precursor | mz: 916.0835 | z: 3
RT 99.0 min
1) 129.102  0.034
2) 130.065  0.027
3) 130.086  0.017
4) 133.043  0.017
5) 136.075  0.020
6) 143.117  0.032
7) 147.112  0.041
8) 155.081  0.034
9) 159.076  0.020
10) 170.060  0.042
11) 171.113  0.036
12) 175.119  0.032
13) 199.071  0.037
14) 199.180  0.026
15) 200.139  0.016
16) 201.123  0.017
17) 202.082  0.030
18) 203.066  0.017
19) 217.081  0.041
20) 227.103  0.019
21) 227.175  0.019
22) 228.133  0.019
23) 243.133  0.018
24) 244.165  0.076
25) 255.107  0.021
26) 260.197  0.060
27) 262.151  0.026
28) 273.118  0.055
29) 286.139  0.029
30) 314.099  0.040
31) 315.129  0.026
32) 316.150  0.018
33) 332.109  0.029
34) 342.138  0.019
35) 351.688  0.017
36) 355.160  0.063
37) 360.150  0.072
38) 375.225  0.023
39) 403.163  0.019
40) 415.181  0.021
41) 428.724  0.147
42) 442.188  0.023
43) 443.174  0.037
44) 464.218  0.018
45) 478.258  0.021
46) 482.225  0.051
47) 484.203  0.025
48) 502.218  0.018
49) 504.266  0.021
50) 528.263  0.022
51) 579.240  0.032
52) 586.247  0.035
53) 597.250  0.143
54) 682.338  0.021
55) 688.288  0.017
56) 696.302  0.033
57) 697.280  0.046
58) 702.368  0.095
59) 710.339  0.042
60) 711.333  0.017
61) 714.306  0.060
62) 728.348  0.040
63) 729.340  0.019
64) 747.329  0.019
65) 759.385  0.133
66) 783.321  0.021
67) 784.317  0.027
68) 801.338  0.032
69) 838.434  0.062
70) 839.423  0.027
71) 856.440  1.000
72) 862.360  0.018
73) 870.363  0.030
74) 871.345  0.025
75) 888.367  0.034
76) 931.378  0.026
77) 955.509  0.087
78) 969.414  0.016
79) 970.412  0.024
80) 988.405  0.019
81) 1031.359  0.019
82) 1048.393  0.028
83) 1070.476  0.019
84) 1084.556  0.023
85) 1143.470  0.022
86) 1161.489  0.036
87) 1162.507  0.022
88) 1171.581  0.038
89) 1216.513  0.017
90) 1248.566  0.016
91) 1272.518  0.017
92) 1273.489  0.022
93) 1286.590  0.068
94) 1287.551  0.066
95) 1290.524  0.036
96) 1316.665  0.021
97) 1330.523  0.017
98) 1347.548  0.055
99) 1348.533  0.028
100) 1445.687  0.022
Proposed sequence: ASNSPEQSSC[Carbamidomethyl]LEGLDSEVPGPTEDLK, probability 0.99
PTMs: carbamidomethylation on C10; Calculated mass: 2745.2287 Da; Precursor mass error: -0.0 ppm; Share of listed intensity explained: 76%; Species: Mus musculus; Order not fixed by the main ion series: A1-S2, P5-E6, L14-D15, P21-T22
What each peak is: y1-H2O (129.10), y1-NH3 (130.09), Imm-C(cam) (133.04), int GL-CO (143.12), y1 (147.11), int PG (155.08), b2 (159.08), int GL (171.11), int SE-H2O (199.07), int SN (202.08), int DS (203.07), int SE (217.08), int PE (227.10), int LE (243.13), b3-H2O (255.11), y2 (260.20), b3 (273.12), int GLD (286.14), int DSE-H2O (314.10), int LDS (316.15), int DSE (332.11), b4-H2O (342.14), y6++ (351.69), int PEQ (355.16), b4 (360.15), y3 (375.23), int C[Carbamidomethyl]LE (403.16), int EGLD (415.18), y8++ (428.72), int PTED (443.17), y9++ (478.26), int PGPTE (482.23), y4 (504.27), b6 (586.25), int PGPTED (597.25), b7-H2O (696.30), b7-NH3 (697.28), y6 (702.37), b7 (714.31), y7 (759.39), b8-H2O (783.32), b8-NH3 (784.32), b8 (801.34), y8-H2O (838.43), y8-NH3 (839.42), y8 (856.44), b9-H2O (870.36), b9-NH3 (871.35), b9 (888.37), y9 (955.51), b10-NH3 (1031.36), b10 (1048.39), y10 (1084.56), b11-H2O (1143.47), b11 (1161.49), y11 (1171.58), b12-H2O (1272.52), b12-NH3 (1273.49), b12 (1290.52), b13-NH3 (1330.52), b13 (1347.55)

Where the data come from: Sample origin: Mus musculus. Digest: trypsin. Run on Orbitrap Exploris 480, fragmented with HCD.